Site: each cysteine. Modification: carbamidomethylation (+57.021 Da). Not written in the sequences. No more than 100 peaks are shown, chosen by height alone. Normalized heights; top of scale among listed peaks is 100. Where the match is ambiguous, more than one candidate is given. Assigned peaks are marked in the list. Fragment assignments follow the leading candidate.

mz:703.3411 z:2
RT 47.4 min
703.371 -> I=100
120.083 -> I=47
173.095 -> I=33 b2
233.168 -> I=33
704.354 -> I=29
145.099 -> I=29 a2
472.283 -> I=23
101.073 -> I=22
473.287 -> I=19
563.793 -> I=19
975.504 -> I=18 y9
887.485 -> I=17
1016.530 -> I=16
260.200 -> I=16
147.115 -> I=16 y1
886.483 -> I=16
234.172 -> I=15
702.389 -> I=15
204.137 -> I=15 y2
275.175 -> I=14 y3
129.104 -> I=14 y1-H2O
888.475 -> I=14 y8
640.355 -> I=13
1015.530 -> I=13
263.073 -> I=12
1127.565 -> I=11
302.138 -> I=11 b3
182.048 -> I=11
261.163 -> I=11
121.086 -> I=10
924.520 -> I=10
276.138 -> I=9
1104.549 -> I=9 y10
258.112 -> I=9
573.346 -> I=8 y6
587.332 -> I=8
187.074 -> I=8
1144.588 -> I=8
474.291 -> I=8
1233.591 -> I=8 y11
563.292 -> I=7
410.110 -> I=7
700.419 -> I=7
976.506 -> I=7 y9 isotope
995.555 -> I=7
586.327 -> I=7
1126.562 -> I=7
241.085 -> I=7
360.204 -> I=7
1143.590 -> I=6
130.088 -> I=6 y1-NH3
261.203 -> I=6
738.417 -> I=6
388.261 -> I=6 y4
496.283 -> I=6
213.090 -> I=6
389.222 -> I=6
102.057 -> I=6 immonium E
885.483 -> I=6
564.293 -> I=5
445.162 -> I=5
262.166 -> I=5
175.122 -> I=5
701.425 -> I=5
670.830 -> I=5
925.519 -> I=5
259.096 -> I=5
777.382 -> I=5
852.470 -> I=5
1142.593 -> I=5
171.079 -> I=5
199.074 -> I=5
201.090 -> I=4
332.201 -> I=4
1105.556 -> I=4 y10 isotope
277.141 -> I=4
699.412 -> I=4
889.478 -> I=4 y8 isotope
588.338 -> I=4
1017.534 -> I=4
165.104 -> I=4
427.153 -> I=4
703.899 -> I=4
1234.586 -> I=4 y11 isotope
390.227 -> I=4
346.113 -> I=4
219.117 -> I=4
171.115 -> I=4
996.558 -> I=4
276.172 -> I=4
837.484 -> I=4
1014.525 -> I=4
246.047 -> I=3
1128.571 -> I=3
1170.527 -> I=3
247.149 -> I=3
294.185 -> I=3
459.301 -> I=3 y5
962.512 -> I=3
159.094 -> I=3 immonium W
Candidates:
1. TAEESWENALAGK - 0.99
Modifications: none | Calculated monoisotopic mass: 1404.6521 Da | Mass error: +11.0 ppm | Intensity explained: 23% | Backbone bonds with an ion: 10 of 12 | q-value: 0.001 | Protein's organism: Brochothrix thermosphacta | Cleavage: one end was not made by the enzyme | Order not shown by the fragments: T1-A2, W6-E7

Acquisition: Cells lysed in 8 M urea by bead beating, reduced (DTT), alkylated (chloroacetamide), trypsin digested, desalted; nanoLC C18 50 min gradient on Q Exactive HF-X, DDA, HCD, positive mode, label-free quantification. Conditions of this sample: material: bacterial cells; medium: meat simulation medium; time: exponential growth phase. Peptides were generated by digestion with trypsin. Peptides were fragmented with HCD and the spectra were recorded on Q Exactive HF-X.